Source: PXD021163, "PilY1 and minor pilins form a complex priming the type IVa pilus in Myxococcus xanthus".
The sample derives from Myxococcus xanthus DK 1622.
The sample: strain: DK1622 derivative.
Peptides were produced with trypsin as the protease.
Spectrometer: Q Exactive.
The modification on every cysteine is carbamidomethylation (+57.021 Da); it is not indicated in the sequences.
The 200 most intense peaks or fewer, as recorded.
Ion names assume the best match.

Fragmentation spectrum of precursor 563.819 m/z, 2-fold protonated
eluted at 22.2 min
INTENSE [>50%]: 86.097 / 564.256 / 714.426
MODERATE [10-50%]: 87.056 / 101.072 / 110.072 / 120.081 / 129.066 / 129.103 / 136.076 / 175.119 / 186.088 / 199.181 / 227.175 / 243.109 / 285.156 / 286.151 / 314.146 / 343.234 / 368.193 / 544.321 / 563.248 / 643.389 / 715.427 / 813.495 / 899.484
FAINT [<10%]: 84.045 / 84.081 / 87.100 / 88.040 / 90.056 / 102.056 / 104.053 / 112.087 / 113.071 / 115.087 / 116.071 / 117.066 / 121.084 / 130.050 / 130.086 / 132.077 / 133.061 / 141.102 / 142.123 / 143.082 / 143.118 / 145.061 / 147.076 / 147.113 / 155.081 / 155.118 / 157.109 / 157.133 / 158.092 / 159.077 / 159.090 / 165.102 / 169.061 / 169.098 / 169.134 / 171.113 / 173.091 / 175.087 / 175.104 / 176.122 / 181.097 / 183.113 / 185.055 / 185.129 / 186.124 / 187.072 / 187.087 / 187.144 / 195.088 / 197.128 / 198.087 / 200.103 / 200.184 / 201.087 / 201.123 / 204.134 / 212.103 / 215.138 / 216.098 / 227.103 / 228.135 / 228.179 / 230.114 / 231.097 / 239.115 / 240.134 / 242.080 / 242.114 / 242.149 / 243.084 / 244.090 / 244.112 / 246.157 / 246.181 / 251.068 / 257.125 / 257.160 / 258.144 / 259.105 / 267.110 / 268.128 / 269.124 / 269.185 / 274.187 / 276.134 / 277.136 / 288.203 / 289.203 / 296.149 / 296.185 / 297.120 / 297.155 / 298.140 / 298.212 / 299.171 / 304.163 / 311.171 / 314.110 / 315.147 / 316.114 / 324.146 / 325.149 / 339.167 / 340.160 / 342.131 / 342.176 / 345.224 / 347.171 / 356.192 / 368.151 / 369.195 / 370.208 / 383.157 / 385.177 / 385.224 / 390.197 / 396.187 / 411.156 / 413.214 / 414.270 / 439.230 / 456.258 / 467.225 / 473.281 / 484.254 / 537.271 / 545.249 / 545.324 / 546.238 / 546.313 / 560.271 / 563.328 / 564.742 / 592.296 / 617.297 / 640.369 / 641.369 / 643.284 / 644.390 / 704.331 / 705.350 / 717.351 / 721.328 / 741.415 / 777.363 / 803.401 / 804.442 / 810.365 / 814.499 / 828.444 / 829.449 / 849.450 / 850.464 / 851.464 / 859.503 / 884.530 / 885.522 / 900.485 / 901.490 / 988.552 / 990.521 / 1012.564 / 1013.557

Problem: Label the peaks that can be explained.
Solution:
175.119  y1
288.203  y2
345.224  y3
473.281  y4
544.321  y5
643.389  y6
714.426  y7
813.495  y8
884.530  y9
129.066  b2
243.109  b3
314.146  b4
413.214  b5
484.254  b6
157.109  y1-H2O
158.092  y1-NH3
456.258  y4-NH3
297.120  b4-NH3
396.187  b5-NH3
467.225  b6-NH3
101.072  a2
286.151  a4
143.118  internal AV-CO
171.113  internal AV
186.088  internal AN
200.103  internal AQ
242.149  internal AVA
257.125  internal ANA
285.156  internal NAV
299.171  internal VAQ
356.192  internal ANAV
370.208  internal AVAQ
84.045  Imm-Q-NH3
86.097  Imm-L/I
87.056  Imm-N
112.087  Imm-R-NH3
87.100  Imm-L/I iso1
176.122  y1 iso1
244.112  b3 iso1
315.147  b4 iso1
545.324  y5 iso1
644.390  y6 iso1
715.427  y7 iso1
814.499  y8 iso1

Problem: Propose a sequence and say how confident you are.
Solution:
* GANAVAVAQGIR, probability 0.99
Apparently also in the isolation window: ILASTPEAPVK, charge 2, m/z 563.33; its peaks: y1 147.113, b2 227.175, y2 246.181, b3 298.212, y3 343.234, y4 414.270, y6 640.369, y7 741.415, y8 828.444, y9 899.484, y10 1012.564